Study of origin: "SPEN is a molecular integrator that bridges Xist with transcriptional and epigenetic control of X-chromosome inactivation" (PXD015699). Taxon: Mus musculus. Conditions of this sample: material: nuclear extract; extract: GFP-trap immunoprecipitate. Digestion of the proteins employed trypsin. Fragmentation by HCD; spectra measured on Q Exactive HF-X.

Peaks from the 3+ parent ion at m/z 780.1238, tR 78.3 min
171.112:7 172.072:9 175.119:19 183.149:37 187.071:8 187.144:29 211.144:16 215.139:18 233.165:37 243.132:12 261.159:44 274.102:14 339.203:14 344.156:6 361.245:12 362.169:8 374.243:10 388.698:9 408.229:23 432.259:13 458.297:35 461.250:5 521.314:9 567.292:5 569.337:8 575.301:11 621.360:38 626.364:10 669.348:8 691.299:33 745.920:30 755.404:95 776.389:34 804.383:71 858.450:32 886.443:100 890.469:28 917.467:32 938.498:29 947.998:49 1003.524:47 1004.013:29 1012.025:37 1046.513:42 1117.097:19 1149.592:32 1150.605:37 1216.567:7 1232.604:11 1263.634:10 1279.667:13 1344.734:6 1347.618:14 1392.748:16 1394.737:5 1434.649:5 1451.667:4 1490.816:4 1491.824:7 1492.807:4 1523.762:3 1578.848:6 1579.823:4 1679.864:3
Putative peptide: LFFILLTPANHSVADKIPLTK (high)
Monoisotopic mass: 2337.3460 Da | Precursor mass error: +1.5 ppm | Explained intensity: 14% | Backbone bonds with an ion: 6 of 20 | Organism: Mus musculus
Peak annotations: 233.165 a(2), 261.159 b(2), 361.245 y(3), 408.229 b(3), 458.297 y(4), 521.314 b(4), 745.920 y(14)(2+)